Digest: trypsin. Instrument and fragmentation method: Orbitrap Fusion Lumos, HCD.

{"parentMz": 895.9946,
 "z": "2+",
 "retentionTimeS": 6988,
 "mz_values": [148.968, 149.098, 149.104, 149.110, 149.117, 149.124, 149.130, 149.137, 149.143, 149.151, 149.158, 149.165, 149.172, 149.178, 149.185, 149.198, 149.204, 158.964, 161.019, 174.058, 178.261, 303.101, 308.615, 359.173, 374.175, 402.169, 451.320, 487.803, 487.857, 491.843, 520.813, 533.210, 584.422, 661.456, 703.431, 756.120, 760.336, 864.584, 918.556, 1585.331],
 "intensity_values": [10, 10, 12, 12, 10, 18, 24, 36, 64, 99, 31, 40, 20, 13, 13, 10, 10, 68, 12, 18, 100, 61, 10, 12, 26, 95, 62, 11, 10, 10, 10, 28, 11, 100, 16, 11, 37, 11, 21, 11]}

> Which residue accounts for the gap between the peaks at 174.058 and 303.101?
Observed 129.043, residue mass 129.043, matched to glutamate (E).

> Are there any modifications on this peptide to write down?
Yes, the peptide bears acetylation on the N-terminus and a TMTpro tag on K12.

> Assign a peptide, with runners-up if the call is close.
{"(+42.01)-MEVMNLIEQPIK(+304.21)": "near certain, 99%"}

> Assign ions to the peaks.
451.320 is y1, 661.456 is y3, 918.556 is y5, 174.058 is b1, 303.101 is b2, 402.169 is b3, 533.210 is b4, 760.336 is b6, 374.175 is a3, 359.173 is int MNL

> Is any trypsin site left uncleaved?
Zero missed sites.

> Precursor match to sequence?
Expected m/z 895.9894; deviation +5.8 ppm.

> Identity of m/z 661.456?
Peak at m/z 661.456, assigned y3: the last 3 residues (PIK), charge 1+.

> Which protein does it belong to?
Junction plakoglobin (Jup, Q02257), residues 1 to 12.